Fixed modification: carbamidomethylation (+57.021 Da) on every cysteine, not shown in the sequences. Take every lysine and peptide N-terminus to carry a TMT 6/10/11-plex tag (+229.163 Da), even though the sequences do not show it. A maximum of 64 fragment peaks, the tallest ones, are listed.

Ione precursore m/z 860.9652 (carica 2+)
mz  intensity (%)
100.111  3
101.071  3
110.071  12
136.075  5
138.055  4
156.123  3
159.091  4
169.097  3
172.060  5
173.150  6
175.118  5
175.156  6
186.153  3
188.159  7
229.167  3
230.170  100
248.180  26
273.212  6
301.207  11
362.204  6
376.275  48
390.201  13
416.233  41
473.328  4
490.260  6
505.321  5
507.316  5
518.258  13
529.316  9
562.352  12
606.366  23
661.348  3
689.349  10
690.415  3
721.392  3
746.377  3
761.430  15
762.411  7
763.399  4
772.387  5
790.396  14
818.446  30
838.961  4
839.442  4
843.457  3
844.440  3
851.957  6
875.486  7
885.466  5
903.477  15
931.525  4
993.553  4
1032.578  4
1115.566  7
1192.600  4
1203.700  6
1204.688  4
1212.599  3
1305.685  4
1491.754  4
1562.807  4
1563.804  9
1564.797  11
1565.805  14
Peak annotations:
* 230.170 = intact tag
* 273.212 = a1
* 301.207 = b1
* 376.275 = y1
* 416.233 = b2
* 505.321 = y2
* 529.316 = b3
* 606.366 = y3
* 689.349 = b4
* 721.392 = y4
* 772.387 = b5-H2O
* 790.396 = b5
* 818.446 = y5
* 851.957 = prec-H2O^2+
* 875.486 = a6
* 885.466 = b6-H2O
* 903.477 = b6
* 931.525 = y6
* 1032.578 = y7
* 1115.566 = b8
* 1192.600 = y8
* 1305.685 = y9
First choice: ADICTLPDTEK
P(correct): 0.99
Theoretical neutral mass: 1719.9119 Da
Precursor error: +2.3 ppm
Backbone bonds with an ion: 10 of 10
Protein: Albumin (ALB, P02769)
Position in protein: 534-544

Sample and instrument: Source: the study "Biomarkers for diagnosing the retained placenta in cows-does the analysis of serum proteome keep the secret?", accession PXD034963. Organism(s): Bos taurus. Recorded for this sample: material: serum; time: 12-24 h after calving; mixed groups: retained placenta and physiologic puerperium samples plus pooled internal standard. The proteins had been digested by trypsin. Instrument: Q Exactive.